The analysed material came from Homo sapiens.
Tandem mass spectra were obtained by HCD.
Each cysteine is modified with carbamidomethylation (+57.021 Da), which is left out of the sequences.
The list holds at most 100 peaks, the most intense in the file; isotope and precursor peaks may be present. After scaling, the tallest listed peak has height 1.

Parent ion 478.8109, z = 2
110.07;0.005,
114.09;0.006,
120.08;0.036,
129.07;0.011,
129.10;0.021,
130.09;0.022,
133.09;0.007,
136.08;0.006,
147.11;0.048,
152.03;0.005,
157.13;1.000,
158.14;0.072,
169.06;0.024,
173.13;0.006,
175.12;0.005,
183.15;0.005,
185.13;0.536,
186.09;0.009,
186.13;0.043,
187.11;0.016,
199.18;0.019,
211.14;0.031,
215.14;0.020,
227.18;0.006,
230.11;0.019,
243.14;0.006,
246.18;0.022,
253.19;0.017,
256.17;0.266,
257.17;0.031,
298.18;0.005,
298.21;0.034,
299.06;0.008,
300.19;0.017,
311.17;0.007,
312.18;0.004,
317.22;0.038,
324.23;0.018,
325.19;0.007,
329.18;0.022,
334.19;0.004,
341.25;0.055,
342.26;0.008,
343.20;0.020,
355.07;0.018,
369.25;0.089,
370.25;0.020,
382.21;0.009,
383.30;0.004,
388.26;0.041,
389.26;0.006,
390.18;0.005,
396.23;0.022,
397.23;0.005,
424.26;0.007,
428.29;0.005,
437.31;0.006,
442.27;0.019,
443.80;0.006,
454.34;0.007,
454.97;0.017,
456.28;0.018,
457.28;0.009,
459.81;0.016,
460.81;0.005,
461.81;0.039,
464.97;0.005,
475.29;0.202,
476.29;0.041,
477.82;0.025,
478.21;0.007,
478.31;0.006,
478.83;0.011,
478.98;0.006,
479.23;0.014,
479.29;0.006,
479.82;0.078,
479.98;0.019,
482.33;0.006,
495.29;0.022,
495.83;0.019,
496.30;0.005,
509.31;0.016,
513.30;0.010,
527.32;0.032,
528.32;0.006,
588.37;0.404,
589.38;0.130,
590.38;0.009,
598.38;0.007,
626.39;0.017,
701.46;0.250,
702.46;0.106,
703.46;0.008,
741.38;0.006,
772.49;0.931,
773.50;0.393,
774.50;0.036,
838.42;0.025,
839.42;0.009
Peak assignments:
mz,ion
147.11,y1 +K
246.18,y2 +V
317.22,y3 +A
388.26,y4 +A
475.29,y5 +S
588.37,y6 +L
701.46,y7 +L
772.49,y8 +A
185.13,b2 +AI
256.17,b3 +A
369.25,b4 +L
482.33,b5 +L
129.10,y1-H2O
130.09,y1-NH3
300.19,y3-NH3
157.13,a2
341.25,a4
454.34,a5
199.18,LL-CO internal
227.18,LL internal
230.11,SAA internal
298.21,IAL internal
329.18,SAAV internal
343.20,LSAA internal
158.14,a2 13C
186.13,b2 13C
257.17,b3 13C
342.26,a4 13C
370.25,b4 13C
389.26,y4 13C
476.29,y5 13C
589.38,y6 13C
590.38,y6 13C2
702.46,y7 13C
703.46,y7 13C2
773.50,y8 13C
774.50,y8 13C2
Leading candidate: AIALLSAAVK
Confidence: 0.99
Also possible: none in contention
Modifications: none
Chemical formula: C44H81N11O12
Calculated mass: 955.6066 Da
Precursor error: +0.7 ppm
Intensity explained: 86%
From protein: RCC1 and BTB domain-containing protein 2 (RCBTB2, O95199)
Location: 492-501